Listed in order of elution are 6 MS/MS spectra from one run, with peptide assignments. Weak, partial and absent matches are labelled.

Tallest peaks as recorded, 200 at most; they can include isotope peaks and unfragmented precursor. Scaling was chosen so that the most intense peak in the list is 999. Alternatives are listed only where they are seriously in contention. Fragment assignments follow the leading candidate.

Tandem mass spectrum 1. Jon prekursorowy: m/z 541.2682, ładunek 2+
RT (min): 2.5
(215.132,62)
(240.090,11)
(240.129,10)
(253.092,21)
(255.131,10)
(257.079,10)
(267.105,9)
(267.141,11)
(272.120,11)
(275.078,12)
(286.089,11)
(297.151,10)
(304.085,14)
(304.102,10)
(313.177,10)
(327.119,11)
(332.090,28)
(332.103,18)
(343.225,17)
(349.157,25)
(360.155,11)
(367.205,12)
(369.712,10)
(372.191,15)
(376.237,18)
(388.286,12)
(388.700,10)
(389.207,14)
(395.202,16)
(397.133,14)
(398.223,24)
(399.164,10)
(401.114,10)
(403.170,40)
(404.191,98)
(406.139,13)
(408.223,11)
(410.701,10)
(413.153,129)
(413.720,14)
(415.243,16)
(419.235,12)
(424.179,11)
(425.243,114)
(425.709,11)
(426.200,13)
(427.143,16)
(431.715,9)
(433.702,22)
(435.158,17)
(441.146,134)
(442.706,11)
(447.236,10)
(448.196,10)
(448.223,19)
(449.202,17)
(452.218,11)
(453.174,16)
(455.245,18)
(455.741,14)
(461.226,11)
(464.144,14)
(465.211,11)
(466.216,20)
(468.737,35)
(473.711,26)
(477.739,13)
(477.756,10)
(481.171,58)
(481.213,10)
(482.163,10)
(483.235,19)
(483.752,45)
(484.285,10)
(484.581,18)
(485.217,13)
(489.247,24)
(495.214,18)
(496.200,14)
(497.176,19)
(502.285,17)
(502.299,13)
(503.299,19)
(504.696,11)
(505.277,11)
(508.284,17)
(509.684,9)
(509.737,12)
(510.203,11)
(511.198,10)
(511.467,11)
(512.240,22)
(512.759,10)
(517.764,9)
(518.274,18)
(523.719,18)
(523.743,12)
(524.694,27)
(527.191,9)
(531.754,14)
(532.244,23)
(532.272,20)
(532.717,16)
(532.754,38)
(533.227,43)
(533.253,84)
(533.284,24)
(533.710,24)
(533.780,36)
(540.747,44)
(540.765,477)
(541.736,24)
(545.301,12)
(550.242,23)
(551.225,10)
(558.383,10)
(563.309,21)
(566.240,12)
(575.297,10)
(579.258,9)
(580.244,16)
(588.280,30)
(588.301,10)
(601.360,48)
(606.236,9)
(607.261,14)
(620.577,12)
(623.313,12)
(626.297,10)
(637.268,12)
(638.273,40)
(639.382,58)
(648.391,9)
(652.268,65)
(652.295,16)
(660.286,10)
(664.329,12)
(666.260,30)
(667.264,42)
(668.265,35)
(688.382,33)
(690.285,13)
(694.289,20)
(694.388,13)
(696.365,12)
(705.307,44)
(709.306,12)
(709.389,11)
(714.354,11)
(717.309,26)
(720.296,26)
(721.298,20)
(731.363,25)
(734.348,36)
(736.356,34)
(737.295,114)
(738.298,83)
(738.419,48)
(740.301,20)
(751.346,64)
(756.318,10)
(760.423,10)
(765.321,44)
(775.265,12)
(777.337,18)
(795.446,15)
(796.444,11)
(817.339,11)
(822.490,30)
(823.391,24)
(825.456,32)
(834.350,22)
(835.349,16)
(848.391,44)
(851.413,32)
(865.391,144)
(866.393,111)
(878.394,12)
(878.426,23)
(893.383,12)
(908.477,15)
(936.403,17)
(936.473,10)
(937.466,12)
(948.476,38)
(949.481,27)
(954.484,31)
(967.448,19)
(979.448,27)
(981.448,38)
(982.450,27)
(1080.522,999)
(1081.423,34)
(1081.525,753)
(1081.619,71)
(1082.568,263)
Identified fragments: {"502.30": "y6", "601.36": "y7 +V", "738.42": "y8 +H", "369.71": "y8^2+", "795.45": "y9 +G", "398.22": "y9^2+", "455.25": "y10^2+ +N", "483.75": "y11^2+ +G", "481.17": "b5", "580.24": "b6 +V", "637.27": "b7 +G", "765.32": "b9 +AG", "878.39": "b10 +L", "464.14": "b5-NH3", "690.29": "b8-H2O", "532.27": "parent-H2O^2+", "532.75": "parent-NH3^2+", "1081.53": "parent", "796.44": "y9 M+1"}
Proposed sequence: DGNGHVGAGLGK
Assignment confidence: probable
Modified residues: none; Monoisotopic mass: 1080.5312 Da; Termini: one end was not made by the enzyme

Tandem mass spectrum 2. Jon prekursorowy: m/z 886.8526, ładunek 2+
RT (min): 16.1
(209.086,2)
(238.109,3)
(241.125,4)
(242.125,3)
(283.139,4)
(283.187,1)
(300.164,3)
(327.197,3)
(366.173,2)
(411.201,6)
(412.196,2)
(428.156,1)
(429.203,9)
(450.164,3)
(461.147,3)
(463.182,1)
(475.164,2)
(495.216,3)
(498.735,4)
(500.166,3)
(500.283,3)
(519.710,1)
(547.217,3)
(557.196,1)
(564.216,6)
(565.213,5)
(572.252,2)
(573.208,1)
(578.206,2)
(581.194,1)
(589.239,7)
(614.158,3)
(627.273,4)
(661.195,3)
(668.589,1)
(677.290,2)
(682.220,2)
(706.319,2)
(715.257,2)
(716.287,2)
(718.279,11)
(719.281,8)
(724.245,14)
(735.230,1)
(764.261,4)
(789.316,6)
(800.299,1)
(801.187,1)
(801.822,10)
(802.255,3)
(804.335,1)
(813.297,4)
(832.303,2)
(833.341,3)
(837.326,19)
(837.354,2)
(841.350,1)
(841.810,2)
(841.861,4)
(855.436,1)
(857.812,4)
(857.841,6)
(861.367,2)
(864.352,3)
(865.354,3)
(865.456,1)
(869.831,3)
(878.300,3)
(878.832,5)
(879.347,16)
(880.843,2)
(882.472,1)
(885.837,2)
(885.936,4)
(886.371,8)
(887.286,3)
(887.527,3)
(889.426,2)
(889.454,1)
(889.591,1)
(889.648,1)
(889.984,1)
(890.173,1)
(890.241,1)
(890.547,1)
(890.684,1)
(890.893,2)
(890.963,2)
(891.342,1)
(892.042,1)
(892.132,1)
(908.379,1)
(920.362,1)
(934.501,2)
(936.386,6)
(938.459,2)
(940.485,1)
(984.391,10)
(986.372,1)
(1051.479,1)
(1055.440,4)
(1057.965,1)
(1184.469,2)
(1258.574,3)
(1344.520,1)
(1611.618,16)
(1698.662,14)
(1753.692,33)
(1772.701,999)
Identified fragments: {"564.22": "y4", "724.25": "y5 +C[+57.0215]", "837.33": "y6 +I", "984.39": "y7 +F", "1055.44": "y8 +A", "1184.47": "y9 +E", "1344.52": "y10 +C[+57.0215]", "300.16": "b2 +[+57.0215]-NK", "429.20": "b3 +E", "589.24": "b4 +C[+57.0215]", "718.28": "b5 +E", "789.32": "b6 +A", "936.39": "b7 +F", "519.71": "y8-NH3^2+", "283.14": "b2-NH3", "411.20": "b3-H2O", "719.28": "b5 M+1"}
Proposed sequence: [+57.0215]-NKEC[+57.0215]EAFIC[+57.0215]NC[+57.0215]DR
Assignment confidence: outside chance

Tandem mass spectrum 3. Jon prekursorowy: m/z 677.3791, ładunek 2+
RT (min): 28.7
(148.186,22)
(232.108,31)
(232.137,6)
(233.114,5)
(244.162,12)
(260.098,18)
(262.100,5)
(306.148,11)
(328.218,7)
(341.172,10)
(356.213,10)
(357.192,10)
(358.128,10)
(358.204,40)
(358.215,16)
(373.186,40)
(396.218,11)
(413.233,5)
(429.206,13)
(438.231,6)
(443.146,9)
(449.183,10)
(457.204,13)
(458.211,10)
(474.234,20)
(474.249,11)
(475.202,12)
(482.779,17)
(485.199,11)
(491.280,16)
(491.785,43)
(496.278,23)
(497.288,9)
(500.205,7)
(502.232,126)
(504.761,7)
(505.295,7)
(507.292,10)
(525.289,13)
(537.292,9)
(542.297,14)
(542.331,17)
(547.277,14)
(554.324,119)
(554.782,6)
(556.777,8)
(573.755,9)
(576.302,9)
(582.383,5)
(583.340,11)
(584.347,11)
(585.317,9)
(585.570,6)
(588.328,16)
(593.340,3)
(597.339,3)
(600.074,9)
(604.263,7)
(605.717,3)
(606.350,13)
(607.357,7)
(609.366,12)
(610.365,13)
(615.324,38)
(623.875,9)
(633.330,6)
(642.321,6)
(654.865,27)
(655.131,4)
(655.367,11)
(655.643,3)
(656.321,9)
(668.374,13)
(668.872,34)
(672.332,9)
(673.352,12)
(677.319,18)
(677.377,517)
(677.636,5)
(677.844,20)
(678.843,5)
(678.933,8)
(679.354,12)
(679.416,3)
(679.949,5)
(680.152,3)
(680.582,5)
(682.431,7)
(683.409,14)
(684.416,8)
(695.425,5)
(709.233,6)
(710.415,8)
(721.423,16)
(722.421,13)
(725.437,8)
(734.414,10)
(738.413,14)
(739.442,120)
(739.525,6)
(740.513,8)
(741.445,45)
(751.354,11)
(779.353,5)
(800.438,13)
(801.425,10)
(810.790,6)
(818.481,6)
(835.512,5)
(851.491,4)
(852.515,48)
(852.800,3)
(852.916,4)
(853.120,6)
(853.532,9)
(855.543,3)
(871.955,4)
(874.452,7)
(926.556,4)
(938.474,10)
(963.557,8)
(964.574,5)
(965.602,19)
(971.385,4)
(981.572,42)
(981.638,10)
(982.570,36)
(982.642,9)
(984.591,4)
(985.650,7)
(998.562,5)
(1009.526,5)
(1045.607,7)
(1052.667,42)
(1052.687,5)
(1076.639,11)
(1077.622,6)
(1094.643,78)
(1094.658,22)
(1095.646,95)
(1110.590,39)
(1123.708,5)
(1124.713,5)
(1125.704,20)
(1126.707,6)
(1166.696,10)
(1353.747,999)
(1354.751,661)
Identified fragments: {"244.16": "y2 +PK", "358.20": "y3 +N", "554.32": "y5 +PV", "682.43": "y6 +K", "739.44": "y7 +G", "852.52": "y8 +L", "981.57": "y9 +E", "491.28": "y9^2+", "1094.66": "y10 +I", "583.34": "y11^2+ +A", "373.19": "b3 +[+57.0215]-MAI", "502.23": "b4 +E", "615.32": "b5 +L", "672.33": "b6 +G", "800.44": "b7 +K", "1110.59": "b10 +PVN", "537.29": "y5-NH3", "835.51": "y8-NH3", "963.56": "y9-H2O", "482.78": "y9-NH3^2+", "1076.64": "y10-H2O", "1077.62": "y10-NH3", "547.28": "b10-NH3^2+", "232.11": "a2", "474.23": "a4", "668.37": "parent-H2O^2+", "668.87": "parent-NH3^2+", "677.38": "parent^2+", "1353.75": "parent", "356.21": "internal-IEL", "233.11": "a2 M+1", "982.57": "y9 M+1", "1354.75": "parent M+1"}
Proposed sequence: [+57.0215]-MAIELGKPVNPK
Assignment confidence: favoured
Alternative assignments: M[+57.0215]AIELGKPVNPK - outside chance
The peaks do not settle the modification site.

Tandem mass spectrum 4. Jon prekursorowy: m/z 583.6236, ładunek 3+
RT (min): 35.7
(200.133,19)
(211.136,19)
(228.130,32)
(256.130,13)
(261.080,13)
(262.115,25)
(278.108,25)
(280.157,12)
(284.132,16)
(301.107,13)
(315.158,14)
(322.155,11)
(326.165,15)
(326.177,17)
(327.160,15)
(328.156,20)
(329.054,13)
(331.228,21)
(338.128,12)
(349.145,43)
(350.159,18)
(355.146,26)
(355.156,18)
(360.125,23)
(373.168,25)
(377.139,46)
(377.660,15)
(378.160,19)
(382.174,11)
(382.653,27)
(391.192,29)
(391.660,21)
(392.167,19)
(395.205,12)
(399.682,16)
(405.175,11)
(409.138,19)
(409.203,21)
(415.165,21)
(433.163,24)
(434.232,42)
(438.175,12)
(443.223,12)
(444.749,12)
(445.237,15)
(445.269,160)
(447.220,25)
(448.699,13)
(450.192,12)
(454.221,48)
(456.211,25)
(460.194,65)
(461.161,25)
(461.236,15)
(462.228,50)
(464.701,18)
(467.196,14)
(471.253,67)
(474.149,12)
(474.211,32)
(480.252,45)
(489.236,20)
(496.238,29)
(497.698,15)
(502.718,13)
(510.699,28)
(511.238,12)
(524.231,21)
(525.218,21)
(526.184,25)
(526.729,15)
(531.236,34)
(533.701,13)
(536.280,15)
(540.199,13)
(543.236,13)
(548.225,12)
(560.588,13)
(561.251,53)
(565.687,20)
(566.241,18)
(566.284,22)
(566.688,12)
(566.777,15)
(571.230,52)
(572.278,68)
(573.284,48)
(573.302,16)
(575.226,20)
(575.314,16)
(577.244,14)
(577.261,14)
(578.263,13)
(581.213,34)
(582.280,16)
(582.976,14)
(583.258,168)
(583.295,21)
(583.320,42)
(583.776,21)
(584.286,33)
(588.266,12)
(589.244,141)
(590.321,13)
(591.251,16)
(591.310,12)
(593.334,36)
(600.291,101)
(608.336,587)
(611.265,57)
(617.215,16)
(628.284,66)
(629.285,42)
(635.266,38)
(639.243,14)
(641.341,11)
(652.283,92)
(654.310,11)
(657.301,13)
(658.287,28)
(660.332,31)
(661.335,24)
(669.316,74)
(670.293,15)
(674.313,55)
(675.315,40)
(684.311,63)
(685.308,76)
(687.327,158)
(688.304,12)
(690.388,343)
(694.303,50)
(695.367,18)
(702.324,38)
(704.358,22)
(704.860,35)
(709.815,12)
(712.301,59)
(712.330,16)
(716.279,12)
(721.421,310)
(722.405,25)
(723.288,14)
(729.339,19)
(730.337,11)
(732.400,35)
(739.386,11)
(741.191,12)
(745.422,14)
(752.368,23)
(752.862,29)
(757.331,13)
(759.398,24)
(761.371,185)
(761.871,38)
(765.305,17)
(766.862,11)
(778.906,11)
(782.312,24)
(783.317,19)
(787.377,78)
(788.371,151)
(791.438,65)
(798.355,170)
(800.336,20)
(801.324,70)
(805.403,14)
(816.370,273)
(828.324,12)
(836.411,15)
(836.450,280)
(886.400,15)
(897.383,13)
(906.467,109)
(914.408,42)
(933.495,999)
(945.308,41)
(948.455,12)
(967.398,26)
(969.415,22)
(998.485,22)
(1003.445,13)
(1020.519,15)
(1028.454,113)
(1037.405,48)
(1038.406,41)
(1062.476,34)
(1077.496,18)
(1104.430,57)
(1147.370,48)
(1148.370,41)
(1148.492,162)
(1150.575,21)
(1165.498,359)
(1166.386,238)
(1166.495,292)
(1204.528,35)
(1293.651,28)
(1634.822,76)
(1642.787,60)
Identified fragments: {"331.23": "y3 +AIK", "445.27": "y4 +N", "608.34": "y5 +Y", "721.42": "y6 +I", "836.45": "y7 +D", "933.50": "y8 +P", "761.37": "y13^2+", "1634.82": "y14 +L", "228.13": "b2 +NL", "471.25": "b4 +DK", "600.29": "b5 +E", "687.33": "b6 +S", "816.37": "b7 +E", "1028.45": "b9 +PD", "709.82": "b12^2+ +IYN", "591.31": "y5-NH3", "566.28": "y10-H2O^2+", "566.78": "y10-NH3^2+", "752.37": "y13-H2O^2+", "752.86": "y13-NH3^2+", "669.32": "b6-H2O", "670.29": "b6-NH3", "798.36": "b7-H2O", "399.68": "b7-H2O^2+", "448.70": "b8-NH3^2+", "788.37": "a7", "373.17": "internal-DKE", "674.31": "internal-PDIYNA", "675.32": "internal-PDIYNA M+1", "761.87": "y13^2+ M+1"}
Proposed sequence: NLDKESEPDIYNAIK
Assignment confidence: secure
Modified residues: none; Monoisotopic mass: 1747.8628 Da; Termini: one end was not made by the enzyme

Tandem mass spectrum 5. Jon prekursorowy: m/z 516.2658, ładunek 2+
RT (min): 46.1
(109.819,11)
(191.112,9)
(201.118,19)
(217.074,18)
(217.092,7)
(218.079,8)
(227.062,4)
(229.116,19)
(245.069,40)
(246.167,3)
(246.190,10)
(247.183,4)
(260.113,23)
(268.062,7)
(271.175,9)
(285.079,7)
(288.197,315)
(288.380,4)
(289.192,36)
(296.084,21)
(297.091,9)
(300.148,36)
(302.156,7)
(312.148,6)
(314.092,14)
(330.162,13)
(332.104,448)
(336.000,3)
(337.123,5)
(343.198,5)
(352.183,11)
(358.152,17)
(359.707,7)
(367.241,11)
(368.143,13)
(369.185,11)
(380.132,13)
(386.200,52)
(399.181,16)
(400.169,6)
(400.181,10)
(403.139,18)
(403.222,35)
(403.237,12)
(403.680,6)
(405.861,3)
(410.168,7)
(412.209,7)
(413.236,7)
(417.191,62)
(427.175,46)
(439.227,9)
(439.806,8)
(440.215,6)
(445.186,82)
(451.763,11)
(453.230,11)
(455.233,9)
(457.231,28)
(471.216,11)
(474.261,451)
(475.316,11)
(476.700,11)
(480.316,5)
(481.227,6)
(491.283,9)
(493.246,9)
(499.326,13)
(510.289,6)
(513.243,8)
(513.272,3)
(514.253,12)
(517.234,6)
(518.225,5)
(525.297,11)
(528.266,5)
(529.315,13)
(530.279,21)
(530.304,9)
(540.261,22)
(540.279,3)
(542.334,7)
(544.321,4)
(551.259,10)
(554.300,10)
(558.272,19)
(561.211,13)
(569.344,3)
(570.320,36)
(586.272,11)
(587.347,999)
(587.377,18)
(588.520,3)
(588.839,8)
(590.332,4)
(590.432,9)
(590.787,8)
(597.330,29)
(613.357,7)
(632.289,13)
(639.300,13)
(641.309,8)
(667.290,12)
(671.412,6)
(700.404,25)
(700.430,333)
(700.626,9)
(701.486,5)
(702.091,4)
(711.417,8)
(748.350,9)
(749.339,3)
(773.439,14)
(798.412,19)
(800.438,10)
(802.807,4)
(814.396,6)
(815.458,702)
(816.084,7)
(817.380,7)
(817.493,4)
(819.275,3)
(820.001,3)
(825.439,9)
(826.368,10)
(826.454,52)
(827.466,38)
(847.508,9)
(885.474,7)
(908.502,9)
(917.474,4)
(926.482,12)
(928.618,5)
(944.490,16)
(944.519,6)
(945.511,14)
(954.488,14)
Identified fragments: {"288.20": "y2 +LR", "403.22": "y3 +D", "474.26": "y4 +A", "587.35": "y5 +L", "700.43": "y6 +I", "815.46": "y7 +D", "944.49": "y8 +E", "332.10": "b3 +SED", "445.19": "b4 +I", "558.27": "b5 +L", "271.18": "y2-NH3", "386.20": "y3-NH3", "457.23": "y4-NH3", "569.34": "y5-H2O", "570.32": "y5-NH3", "926.48": "y8-H2O", "314.09": "b3-H2O", "427.18": "b4-H2O", "540.26": "b5-H2O", "530.28": "a5", "229.12": "internal-DI", "413.24": "internal-DILA"}
Proposed sequence: SEDILADLR
Assignment confidence: secure
Modified residues: none; Monoisotopic mass: 1030.5295 Da; Termini: one end was not made by the enzyme

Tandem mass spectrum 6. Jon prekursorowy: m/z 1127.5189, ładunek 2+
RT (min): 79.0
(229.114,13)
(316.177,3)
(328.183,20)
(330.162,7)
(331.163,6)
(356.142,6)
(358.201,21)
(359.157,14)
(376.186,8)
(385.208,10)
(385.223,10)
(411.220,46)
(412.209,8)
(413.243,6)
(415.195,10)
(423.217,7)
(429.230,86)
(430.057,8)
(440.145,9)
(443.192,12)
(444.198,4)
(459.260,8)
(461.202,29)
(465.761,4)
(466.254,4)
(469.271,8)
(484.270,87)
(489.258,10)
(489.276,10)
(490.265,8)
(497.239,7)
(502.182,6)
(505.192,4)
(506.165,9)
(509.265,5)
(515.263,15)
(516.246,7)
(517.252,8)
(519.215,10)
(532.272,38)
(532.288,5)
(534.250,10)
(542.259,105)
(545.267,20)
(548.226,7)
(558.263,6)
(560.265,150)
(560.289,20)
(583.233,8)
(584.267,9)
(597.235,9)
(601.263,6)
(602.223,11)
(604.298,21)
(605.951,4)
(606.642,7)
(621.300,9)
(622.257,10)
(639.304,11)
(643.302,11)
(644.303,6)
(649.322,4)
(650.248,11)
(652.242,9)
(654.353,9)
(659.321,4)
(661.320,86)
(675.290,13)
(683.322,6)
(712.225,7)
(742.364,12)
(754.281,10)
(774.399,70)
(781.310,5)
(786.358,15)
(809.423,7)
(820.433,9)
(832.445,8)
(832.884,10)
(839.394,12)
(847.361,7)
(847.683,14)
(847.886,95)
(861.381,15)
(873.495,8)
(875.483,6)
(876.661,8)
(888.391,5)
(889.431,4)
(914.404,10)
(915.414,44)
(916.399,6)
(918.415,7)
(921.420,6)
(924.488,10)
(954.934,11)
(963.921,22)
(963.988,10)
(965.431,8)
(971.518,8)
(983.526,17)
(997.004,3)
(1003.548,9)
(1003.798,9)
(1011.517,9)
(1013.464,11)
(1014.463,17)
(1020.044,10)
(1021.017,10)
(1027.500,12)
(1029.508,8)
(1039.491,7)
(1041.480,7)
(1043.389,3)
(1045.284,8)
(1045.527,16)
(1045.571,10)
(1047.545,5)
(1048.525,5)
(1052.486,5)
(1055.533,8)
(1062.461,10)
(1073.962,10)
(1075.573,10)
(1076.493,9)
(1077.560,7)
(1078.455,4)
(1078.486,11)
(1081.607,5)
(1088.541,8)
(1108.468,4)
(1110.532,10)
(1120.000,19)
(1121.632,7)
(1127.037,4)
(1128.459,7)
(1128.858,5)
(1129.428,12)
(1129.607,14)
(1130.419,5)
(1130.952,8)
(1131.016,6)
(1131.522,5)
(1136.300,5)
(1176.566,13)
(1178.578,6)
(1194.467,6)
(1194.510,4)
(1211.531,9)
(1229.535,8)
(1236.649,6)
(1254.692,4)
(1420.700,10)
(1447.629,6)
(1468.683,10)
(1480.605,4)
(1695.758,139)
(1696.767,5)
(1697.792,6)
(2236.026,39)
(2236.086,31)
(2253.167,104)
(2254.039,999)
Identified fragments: {"376.19": "y3 +NSR", "604.30": "y5 +D[+14.0157]V", "661.32": "y6 +G", "774.40": "y7 +I", "1045.53": "y10 +GDV", "1176.57": "y11 +M", "1468.68": "y13 +EY", "847.89": "y15^2+ +PE", "963.92": "y17^2+ +TM", "1013.46": "y18^2+ +V", "229.11": "b2 +VE", "328.18": "b3 +V", "429.23": "b4 +T", "560.27": "b5 +M", "786.36": "b7 +PE", "915.41": "b8 +E", "1078.49": "b9 +Y", "1480.61": "b13", "359.16": "y3-NH3", "643.30": "y6-H2O", "1027.50": "y10-H2O", "954.93": "y17-H2O^2+", "411.22": "b4-H2O", "542.26": "b5-H2O", "639.30": "b6-H2O", "532.27": "a5", "330.16": "internal-EVT", "356.14": "internal-PEE", "461.20": "internal-EVTM", "644.30": "y6-H2O M+1"}
Proposed sequence: VEVTMPEEYMGDVIGD[+14.0157]VNSR
Assignment confidence: probable
Modified residues: methylation on D16; Monoisotopic mass: 2253.0293 Da

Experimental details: The enzyme used for digestion was trypsin.